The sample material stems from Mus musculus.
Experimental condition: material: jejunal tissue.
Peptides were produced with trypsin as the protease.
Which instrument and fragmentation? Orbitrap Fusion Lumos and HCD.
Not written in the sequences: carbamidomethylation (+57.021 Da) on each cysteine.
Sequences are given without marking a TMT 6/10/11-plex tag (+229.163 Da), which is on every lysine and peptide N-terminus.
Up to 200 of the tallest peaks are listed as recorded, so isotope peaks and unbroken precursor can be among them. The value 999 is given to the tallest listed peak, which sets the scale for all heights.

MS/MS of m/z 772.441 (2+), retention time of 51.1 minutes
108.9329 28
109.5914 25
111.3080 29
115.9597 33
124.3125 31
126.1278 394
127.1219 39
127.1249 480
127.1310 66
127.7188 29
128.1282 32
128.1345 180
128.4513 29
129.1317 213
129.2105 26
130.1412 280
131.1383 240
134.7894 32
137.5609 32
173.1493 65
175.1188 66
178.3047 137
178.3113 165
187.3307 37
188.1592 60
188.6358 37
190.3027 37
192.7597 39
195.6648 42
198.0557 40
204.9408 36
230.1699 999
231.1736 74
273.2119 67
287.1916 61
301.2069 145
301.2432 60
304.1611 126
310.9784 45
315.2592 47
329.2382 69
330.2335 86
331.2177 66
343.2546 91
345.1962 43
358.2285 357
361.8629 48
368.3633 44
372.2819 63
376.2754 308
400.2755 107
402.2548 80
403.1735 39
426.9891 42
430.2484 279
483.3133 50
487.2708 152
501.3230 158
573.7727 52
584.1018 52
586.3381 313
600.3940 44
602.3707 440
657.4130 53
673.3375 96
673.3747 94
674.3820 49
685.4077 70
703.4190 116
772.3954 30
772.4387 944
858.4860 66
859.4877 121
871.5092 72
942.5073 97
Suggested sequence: QLDSPATPEK (confident, 99%)
Modified residues: only the fixed ones
Molecular formula: C62[13C]8H116N14[15N]2O22
Calculated mass: 1542.8659 Da
Share of listed intensity explained: 63%
From protein: Xanthine dehydrogenase/oxidase (Xdh, Q00519)
Location: 1298-1307
Neutral mass: 1542.867 Da
Residues whose order the peaks leave open: L2-D3, P5-A6, P8-E9
Fragment assignments: y1+ 376.2754; y3+ 602.3707; y4+ 703.4190; y6+ 871.5092; b1+ 358.2285; b3+ 586.3381; b4+ 673.3747; b7+ 942.5073; y4-H2O+ 685.4077; a1+ 330.2335; prec++ 772.4387; whole tag 230.1699; reporter 126.1278; reporter 127.1219; reporter 127.1249; reporter 127.1310; reporter 128.1282; reporter 128.1345; reporter 129.1317; reporter 130.1412; reporter 131.1383; whole tag M+1 231.1736; b4+ M+1 674.3820